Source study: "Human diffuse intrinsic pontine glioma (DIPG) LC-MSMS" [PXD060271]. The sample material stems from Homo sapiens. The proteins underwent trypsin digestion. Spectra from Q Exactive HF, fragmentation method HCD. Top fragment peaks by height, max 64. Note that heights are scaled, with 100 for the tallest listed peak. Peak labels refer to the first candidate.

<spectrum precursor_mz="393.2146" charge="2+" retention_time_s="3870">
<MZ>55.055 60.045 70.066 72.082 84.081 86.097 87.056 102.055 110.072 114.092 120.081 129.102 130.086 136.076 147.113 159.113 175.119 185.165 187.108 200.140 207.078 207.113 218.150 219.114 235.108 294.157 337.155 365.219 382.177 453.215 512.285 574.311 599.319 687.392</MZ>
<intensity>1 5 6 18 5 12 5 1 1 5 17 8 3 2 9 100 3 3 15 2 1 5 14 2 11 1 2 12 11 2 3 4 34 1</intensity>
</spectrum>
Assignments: a1 at 60.045; imm(V) at 72.082; imm(K-17) at 84.081; imm(F) at 120.081; y1-18 at 129.102; y1-17 at 130.086; y1 at 147.113; a2 at 159.113; b2 at 187.108; y2-18 at 200.140; internal SF-28 at 207.113; y2 at 218.150; internal FA at 219.114; internal SF at 235.108; y3 at 365.219; internal SFF at 382.177; internal SFFA at 453.215; y4 at 512.285; y5 at 599.319
Interpretation: SVSFFAK [99%]
Formula: C38H56N8O10 | Calculated monoisotopic mass: 784.4119 Da | Explained intensity: 85% | Bond coverage: 5 of 6 | Protein match: Elongator complex protein 6 (ELP6, Q0PNE2) | Observed mass: 784.415 Da | Order not fixed by the main ion series: S1-V2